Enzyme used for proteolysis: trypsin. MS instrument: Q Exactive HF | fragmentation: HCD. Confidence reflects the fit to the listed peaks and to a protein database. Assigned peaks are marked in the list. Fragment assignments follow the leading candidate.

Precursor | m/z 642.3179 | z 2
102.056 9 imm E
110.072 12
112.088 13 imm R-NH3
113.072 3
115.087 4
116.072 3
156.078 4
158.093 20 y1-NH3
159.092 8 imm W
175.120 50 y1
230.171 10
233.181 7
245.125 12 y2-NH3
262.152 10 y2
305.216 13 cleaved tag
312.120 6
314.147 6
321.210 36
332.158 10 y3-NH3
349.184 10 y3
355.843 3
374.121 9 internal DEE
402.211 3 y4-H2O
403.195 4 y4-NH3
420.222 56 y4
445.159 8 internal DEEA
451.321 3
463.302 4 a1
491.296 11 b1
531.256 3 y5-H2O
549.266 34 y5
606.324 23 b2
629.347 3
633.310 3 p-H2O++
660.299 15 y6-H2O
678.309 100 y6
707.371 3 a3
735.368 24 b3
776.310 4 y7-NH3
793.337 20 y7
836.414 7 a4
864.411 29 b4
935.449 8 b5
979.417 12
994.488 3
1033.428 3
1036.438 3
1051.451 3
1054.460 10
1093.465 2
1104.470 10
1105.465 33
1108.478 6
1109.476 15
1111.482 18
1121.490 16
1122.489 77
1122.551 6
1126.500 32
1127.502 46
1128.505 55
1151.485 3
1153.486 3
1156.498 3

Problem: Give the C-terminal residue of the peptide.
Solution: R, arginine.

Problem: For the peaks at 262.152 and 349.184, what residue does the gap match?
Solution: Here the gap is 87.032, a match for serine (S) with its residue mass of 87.032.

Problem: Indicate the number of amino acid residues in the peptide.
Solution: 8 residues.

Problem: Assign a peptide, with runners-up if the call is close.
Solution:
1. (+304.21)-WDEEASSR 0.99